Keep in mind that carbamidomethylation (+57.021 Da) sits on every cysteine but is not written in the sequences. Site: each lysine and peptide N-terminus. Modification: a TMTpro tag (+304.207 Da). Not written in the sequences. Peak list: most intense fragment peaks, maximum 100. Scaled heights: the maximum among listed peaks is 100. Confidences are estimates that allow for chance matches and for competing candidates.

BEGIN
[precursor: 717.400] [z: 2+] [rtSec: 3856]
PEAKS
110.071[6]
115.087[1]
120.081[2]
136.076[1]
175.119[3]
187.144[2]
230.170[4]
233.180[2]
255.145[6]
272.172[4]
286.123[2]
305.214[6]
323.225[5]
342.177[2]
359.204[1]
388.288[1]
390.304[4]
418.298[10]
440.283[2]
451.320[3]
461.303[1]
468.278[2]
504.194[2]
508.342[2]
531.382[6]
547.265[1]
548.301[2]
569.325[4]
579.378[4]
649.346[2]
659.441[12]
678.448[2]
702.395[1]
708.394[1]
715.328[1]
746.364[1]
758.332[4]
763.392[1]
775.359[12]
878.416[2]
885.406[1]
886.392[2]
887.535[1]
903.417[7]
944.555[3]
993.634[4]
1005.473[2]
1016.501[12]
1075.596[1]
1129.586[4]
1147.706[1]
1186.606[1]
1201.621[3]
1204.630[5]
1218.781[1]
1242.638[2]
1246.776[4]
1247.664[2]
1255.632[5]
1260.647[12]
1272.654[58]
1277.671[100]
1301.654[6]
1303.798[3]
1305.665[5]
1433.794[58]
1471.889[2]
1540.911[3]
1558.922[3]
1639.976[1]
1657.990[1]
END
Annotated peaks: {"y1": 175.119, "y2-NH3": 255.145, "y2": 272.172, "int. PMG": 286.123, "whole tag": 305.214, "y3-NH3": 342.177, "y3": 359.204, "a1": 390.304, "b1": 418.298, "int. PMGMS": 504.194, "b2": 531.382, "y5": 547.265, "b3": 659.441, "precursor-H2O^2+": 708.394, "y7-NH3": 758.332, "y7": 775.359, "y8-H2O": 885.406, "y8-NH3": 886.392, "b5": 887.535, "y8": 903.417, "b6": 944.555, "y9": 1016.501, "b7": 1075.596, "precursor": 1433.794}
Candidate: LIQPMGMSPR
Est. probability: 99%
Close rivals: none in contention
Modified residues: only the fixed ones
Molecular formula: C56[13C]7H109N15[15N]2O16S2
Calculated monoisotopic mass: 1432.7855 Da
Matched intensity: 37%
Cleavages seen: 8 of 9
Protein: Chaperone Ric-8A (Ric8a, Q80ZG1)
Location: 494-503
Organism: Rattus norvegicus
Residues the ladder does not order: P4-M5

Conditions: This one is from Rattus norvegicus. Peptides were generated by digestion with trypsin. What were the spectra measured on? Q Exactive HF.